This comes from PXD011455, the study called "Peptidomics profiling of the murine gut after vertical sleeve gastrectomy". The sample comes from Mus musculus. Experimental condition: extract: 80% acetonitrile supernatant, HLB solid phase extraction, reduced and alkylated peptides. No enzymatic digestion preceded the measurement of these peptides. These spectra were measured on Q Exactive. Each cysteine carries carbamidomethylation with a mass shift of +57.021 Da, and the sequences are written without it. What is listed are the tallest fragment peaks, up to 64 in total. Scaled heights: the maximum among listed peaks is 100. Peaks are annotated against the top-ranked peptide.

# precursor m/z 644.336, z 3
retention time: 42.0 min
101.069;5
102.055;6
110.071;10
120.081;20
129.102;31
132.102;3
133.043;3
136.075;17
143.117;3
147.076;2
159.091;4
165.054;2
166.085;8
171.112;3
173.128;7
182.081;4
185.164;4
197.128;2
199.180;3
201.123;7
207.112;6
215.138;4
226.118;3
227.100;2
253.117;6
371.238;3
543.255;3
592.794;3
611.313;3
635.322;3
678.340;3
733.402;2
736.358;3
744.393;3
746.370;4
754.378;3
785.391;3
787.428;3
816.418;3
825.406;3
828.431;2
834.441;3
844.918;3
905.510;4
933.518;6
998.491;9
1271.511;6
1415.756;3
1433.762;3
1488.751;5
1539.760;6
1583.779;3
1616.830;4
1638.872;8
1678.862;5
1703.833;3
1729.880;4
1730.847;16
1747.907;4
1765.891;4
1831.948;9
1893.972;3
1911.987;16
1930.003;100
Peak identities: y1 +F = 166.085; y2 +S = 253.117; y8 = 754.378; y10 +PF = 998.491; y14(2+) = 744.393; y17 +TDK = 1831.948; y17(3+) = 611.313; b2 +VT = 201.123; b8 = 933.518; b13 = 1433.762; b16 +SGT = 1678.862; b17 +S = 1765.891; y8-H2O = 736.358; b13-H2O = 1415.756; b17-H2O = 1747.907; a2 = 173.128; a8 = 905.510; imm F = 120.081; imm Y = 136.075
Top candidate: VTDKGRYLPFGKASGTSF
Certainty: 90%
Also possible: none
Elemental formula: C88H135N23O26
Calculated monoisotopic mass: 1929.9949 Da
Explained intensity: 29%
Bond coverage: 8 of 17
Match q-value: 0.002
Protein: Zymogen granule membrane protein 16 (Zg16, Q8K0C5)
Taxon: Mus musculus